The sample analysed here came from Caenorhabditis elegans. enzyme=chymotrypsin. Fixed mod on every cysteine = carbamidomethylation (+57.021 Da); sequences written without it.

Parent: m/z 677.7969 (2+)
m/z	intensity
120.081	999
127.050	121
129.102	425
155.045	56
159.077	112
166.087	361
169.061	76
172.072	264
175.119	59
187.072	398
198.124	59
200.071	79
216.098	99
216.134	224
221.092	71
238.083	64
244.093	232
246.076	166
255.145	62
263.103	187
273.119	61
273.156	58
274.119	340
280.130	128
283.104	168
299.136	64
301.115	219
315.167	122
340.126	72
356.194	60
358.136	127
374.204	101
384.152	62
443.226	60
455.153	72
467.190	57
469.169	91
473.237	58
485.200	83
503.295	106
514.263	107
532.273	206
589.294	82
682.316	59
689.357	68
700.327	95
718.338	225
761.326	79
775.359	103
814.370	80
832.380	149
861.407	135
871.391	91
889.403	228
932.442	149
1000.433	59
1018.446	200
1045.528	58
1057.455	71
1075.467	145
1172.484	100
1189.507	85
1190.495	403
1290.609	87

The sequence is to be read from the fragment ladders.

A neutral mass of 1353.579 Da follows from the precursor at m/z 677.7969 with charge 2+.

b series, reading in from the N-terminus, initial value a proton (1.007):
b2 216.134: +215.127 = a mass that would fit K + S
b3 273.156: +57.022 = G
b4 374.204: +101.048 = T
b6 532.273: +158.069 = a mass that would fit A + S, or G + T
b7 589.294: +57.021 = G
b8 718.338: +129.044 = E
b9 775.359: +57.021 = G
b10 832.380: +57.021 = G
b11 889.403: +57.023 = G
b12 1018.446: +129.043 = E
b13 1075.467: +57.021 = G
b14 1189.507: +114.040 = N
Step from the last b ion to MH+ less water: 147.07 = F

Sequence with mass gaps: (215.127 Da)GT(158.069 Da)GEGGGEGNF.

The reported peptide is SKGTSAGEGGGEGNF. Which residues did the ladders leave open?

215.127: SK, 215.127 by calculation
158.069: SA, 158.069 by calculation
Total: 1353.580 Da calculated, 1353.579 Da from the precursor.

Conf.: 0.99
Ions assigned:
- y1, 166.09
- y2, 280.13
- b2, 216.13
- b3, 273.16
- b4, 374.20
- b6, 532.27
- b7, 589.29
- b8, 718.34
- b9, 775.36
- b10, 832.38
- b11, 889.40
- b12, 1018.45
- b13, 1075.47
- b14, 1189.51
- y2-NH3, 263.10
- b2-H2O, 198.12
- b3-H2O, 255.15
- b4-H2O, 356.19
- b5-H2O, 443.23
- b6-H2O, 514.26
- b8-H2O, 700.33
- b10-H2O, 814.37
- b11-H2O, 871.39
- b12-H2O, 1000.43
- b13-H2O, 1057.46
- b14-NH3, 1172.48
- a11, 861.41
- int. GT, 159.08
- int. GE-H2O, 169.06
- int. GN, 172.07
- int. GE, 187.07
- int. SAG, 216.10
- int. GEG, 244.09
- int. EGN-H2O, 283.10
- int. EGN, 301.12
- int. GEGN, 358.14
- imm. F, 120.08